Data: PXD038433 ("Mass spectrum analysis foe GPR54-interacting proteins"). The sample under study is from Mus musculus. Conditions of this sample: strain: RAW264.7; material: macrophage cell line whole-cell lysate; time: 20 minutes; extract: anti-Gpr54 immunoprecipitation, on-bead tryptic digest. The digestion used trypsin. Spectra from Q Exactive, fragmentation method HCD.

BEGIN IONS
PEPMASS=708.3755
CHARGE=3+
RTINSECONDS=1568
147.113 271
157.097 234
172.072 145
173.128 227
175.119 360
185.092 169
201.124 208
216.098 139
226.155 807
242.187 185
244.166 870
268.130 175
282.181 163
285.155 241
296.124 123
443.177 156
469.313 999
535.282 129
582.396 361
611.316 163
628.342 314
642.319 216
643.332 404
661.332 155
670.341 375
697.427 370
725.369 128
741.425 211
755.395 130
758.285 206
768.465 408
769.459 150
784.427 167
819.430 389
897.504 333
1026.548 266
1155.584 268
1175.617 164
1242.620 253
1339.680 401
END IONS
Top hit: (carb)-LKNGLSQPSEEEADIPKPK
Probability: 80%
Peaks accounted for: 147.113 = y1; 244.166 = y2; 469.313 = y4; 582.396 = y5; 697.427 = y6; 768.465 = y7; 897.504 = y8; 1026.548 = y9; 1155.584 = y10; 1242.620 = y11; 1339.680 = y12; 670.341 = y12++; 157.097 = b1; 784.427 = b7; 226.155 = y2-H2O; 661.332 = y12-H2O++; 725.369 = y13-H2O++; 172.072 = internal NG; 173.128 = internal LS-CO; 185.092 = internal PS; 201.124 = internal LS; 216.098 = internal SQ; 285.155 = internal NGL; 443.177 = internal PSEE